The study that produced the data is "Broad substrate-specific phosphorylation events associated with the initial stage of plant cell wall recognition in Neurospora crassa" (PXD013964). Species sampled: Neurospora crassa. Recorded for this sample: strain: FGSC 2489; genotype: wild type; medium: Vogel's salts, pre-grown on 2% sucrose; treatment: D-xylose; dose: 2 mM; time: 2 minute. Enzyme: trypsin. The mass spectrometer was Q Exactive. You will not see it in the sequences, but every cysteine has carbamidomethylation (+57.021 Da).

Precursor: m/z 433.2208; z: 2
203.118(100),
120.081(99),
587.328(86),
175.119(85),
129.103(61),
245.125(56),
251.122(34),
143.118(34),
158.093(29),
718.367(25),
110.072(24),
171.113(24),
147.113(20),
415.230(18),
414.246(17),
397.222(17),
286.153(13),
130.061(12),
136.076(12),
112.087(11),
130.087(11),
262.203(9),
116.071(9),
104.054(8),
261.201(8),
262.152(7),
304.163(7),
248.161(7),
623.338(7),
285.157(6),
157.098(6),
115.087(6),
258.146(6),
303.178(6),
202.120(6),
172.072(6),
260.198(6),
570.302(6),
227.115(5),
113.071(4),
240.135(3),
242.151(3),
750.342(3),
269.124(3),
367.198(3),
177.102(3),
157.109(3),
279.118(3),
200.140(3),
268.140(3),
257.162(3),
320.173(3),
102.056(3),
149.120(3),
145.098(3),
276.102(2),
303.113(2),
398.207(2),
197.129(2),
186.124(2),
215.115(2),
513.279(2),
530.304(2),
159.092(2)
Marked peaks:
175.119,y1
303.178,y2
530.304,y4
587.328,y5
718.367,y6
279.118,b2
157.109,y1-H2O
158.093,y1-NH3
286.153,y2-NH3
513.279,y4-NH3
570.302,y5-NH3
251.122,a2
172.072,int(GN)
242.151,int(IQ)
285.157,int(GNI)
303.113,int(MGN)
104.054,immonium M
112.087,immonium R-NH3
120.081,immonium F
Best candidate: FMGNIQR
Probability: 0.99
Modified residues: none; Formula: C37H60N12O10S; Calculated mass: 864.4276 Da; Bond coverage: 5 of 6; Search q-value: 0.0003; Taxon: Neurospora crassa; Measured neutral mass: 864.427 Da